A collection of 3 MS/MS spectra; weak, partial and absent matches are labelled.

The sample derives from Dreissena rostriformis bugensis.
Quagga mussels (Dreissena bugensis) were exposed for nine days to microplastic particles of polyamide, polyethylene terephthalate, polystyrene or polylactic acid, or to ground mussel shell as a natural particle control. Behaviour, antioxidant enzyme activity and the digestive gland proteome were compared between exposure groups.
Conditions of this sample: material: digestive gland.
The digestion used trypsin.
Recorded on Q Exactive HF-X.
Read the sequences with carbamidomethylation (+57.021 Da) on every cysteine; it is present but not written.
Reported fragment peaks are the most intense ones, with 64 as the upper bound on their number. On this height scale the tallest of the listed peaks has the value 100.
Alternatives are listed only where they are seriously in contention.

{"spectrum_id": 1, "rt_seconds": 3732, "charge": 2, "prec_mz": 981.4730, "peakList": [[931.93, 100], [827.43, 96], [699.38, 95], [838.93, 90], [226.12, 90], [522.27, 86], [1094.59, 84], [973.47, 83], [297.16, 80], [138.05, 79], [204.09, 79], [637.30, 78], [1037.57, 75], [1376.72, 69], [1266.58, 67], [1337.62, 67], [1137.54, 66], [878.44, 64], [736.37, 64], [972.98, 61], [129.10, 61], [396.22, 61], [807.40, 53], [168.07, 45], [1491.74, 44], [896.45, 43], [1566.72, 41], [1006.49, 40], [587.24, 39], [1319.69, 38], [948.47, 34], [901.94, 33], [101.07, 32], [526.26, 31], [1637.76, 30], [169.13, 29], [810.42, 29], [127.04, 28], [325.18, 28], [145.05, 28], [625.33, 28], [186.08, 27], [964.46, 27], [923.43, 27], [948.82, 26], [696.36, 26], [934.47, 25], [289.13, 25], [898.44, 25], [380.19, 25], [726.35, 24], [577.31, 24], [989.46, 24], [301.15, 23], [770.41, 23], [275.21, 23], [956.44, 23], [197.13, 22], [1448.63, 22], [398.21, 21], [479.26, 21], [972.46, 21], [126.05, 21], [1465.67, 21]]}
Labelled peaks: 101.07 -> immonium Q; 129.10 -> y1-H2O+; 169.13 -> a2+; 197.13 -> b2+; 226.12 -> internal PQ; 275.21 -> y2+; 289.13 -> internal CK; 297.16 -> internal PQA; 301.15 -> internal QAT; 325.18 -> b3+; 396.22 -> b4+; 479.26 -> b5-H2O+; 522.27 -> y4+; 526.26 -> internal PQATQ; 625.33 -> b6+; 637.30 -> y5+; 696.36 -> b7+; 736.37 -> y6+; 807.40 -> y7+; 878.44 -> y8+; 923.43 -> y17-NH3++; 931.93 -> y17++; 956.44 -> b9+; 972.46 -> p-H2O++; 989.46 -> y9-NH3+; 1006.49 -> y9+; 1137.54 -> y10+; 1266.58 -> y11+; 1337.62 -> y12+; 1448.63 -> y13-NH3+; 1465.67 -> y13+; 1566.72 -> y14+; 1637.76 -> y15+
Putative peptide: VPQATQAEMQAAVDSCKK
Posterior probability: 0.99
Modified residues: only the fixed ones
Cleavages seen: 15 of 17

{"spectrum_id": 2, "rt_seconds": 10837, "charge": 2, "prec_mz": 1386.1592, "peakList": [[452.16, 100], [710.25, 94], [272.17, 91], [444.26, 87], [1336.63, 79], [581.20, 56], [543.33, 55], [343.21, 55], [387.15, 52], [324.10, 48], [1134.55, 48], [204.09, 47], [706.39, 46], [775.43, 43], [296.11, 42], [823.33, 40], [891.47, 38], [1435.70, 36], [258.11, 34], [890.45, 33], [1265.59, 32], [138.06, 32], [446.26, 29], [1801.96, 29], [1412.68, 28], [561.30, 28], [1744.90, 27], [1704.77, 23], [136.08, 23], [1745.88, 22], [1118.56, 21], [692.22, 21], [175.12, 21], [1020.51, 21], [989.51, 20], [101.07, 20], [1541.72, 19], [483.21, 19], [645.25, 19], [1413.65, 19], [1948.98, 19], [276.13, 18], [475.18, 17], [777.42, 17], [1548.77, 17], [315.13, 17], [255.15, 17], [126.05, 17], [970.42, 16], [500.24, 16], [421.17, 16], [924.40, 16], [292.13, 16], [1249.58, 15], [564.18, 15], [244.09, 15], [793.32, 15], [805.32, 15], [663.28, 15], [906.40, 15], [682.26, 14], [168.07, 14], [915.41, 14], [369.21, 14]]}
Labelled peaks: 101.07 -> immonium Q; 136.08 -> immonium Y; 258.11 -> internal QE; 292.13 -> internal YQ; 296.11 -> a2+; 324.10 -> b2+; 387.15 -> internal QEE; 421.17 -> internal YQE; 446.26 -> y4+; 452.16 -> b3+; 475.18 -> internal MEVD; 500.24 -> internal QEEI; 561.30 -> y5+; 564.18 -> b4-NH3+; 581.20 -> b4+; 692.22 -> b5-H2O+; 710.25 -> b5+; 775.43 -> y7+; 805.32 -> b6-H2O+; 823.33 -> b6+; 890.45 -> y8+; 989.51 -> y9+; 1118.56 -> y10+; 1249.58 -> y11+; 1336.63 -> b11+; 1435.70 -> b12+; 1548.77 -> y14+; 1744.90 -> y16+; 1801.96 -> y17+; 1948.98 -> y18+
Putative peptide: CYQEEIFGPVLVSMEVDTLDDAIK
Posterior probability: 0.99
Modified residues: only the fixed ones
Cleavages seen: 17 of 23

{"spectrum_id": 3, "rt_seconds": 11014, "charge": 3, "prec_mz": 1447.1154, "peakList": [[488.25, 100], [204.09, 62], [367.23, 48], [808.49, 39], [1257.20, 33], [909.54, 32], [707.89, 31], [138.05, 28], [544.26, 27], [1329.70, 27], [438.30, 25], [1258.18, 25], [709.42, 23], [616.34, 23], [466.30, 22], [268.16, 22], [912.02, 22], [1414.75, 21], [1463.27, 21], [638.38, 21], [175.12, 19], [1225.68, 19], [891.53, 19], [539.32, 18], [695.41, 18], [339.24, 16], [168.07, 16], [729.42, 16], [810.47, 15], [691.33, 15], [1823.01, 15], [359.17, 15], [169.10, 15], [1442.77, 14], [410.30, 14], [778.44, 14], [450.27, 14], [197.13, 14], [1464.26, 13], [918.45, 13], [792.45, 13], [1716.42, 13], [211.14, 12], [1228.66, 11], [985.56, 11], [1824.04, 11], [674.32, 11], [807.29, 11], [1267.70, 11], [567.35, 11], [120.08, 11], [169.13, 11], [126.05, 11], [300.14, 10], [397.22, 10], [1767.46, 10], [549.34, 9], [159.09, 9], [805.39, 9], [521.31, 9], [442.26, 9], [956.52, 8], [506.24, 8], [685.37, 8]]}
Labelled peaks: 120.08 -> immonium F; 159.09 -> immonium W; 169.10 -> internal PA; 169.13 -> a2+; 175.12 -> y1+; 197.13 -> b2+; 211.14 -> internal PL; 268.16 -> internal PLG; 300.14 -> internal PAM; 339.24 -> a4+; 359.17 -> internal PFN; 367.23 -> b4+; 397.22 -> internal PLW; 438.30 -> a5+; 442.26 -> internal TQVL; 466.30 -> b5+; 488.25 -> y4+; 506.24 -> internal PFNF; 539.32 -> internal PLGVTA; 544.26 -> internal PLWM[Oxidation]; 549.34 -> b6-H2O+; 567.35 -> b6+; 616.34 -> y5+; 638.38 -> b7+; 691.33 -> internal PLWM[Oxidation]F; 695.41 -> b8+; 729.42 -> y6+; 778.44 -> y14++; 808.49 -> b9+; 810.47 -> y7-H2O+; 891.53 -> b10-H2O+; 909.54 -> b10+; 912.02 -> y17++; 985.56 -> y18++; 1228.66 -> y11+; 1257.20 -> y22++; 1267.70 -> b13+; 1329.70 -> y12+; 1414.75 -> b14+; 1463.27 -> y26++; 1823.01 -> y17+
Putative peptide: VPLGVTAGITPFNFPAMIPLWM[Oxidation]FPVALITGNTQVLKPSER
Posterior probability: 0.80
Alternative assignments: VPLGVTAGITPFNFPAM[Oxidation]IPLWMFPVALITGNTQVLKPSER, 0.15
The doubt is over which residue is modified.